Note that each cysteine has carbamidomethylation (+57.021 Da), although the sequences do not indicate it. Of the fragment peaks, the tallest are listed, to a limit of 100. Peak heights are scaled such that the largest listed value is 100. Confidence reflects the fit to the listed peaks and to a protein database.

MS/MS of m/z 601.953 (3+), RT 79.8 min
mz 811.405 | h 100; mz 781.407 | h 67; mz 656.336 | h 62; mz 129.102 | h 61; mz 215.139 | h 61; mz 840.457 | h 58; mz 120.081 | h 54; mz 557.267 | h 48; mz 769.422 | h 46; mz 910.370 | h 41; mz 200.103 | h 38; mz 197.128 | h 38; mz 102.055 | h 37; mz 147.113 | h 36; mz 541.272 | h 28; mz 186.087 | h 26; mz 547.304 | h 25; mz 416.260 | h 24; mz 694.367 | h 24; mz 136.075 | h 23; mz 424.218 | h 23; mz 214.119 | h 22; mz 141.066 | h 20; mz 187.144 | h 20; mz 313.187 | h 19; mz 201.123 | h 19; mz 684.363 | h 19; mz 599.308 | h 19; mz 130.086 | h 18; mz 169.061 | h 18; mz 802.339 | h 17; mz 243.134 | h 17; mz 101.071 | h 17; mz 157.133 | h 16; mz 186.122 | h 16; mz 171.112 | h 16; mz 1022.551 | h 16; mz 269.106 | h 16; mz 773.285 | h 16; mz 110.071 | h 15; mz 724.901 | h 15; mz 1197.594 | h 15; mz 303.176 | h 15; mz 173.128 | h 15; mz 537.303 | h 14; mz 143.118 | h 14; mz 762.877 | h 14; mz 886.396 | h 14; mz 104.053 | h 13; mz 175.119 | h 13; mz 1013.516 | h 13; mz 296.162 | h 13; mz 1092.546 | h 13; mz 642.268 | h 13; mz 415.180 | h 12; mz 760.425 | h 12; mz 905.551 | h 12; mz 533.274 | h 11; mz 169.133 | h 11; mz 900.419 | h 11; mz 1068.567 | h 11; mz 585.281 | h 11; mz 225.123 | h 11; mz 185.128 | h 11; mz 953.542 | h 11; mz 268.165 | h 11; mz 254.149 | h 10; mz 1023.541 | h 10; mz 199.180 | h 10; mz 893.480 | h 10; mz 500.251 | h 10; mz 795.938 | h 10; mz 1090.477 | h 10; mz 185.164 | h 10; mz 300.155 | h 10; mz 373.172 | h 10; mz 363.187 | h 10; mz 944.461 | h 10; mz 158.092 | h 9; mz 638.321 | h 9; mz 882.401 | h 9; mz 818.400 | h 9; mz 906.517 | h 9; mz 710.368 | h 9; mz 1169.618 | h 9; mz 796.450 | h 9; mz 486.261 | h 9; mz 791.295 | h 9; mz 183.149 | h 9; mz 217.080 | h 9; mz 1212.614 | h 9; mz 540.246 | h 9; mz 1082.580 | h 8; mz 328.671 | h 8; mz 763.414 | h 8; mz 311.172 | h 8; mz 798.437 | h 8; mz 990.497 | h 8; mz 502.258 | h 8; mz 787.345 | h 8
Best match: MHPVDSNEISFMLAGR [99%]
Mods: none | Molecular formula: C77H122N22O24S2 | Calculated mass: 1802.8444 Da | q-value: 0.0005
Peak assignments: y(1) = 175.119, y(3) = 303.176, y(4) = 416.260, y(5) = 547.304, y(6) = 694.367, y(7) = 781.407, y(9) = 1023.541, b(2) = 269.106, b(8) = 910.370, y(1)-17 = 158.092, imm E = 102.055, imm M = 104.053, imm H = 110.071, imm F = 120.081
Likely interfering peptide: ELAQILKEDPTTDIAIVGHTDK, 4+, precursor 602.57. Ions: y(1) = 147.113, b(2) = 243.134, y(3) = 363.187, y(5) = 557.267, y(6) = 656.336, y(7) = 769.422, y(8) = 840.457, y(9) = 953.542, y(10) = 1068.567, y(11) = 1169.618

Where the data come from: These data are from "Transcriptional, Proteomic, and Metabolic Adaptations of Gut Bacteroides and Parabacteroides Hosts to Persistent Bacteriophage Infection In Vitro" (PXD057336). Proteins were proteolysed with trypsin. The spectra come from Orbitrap Exploris 480, and fragmentation was by HCD.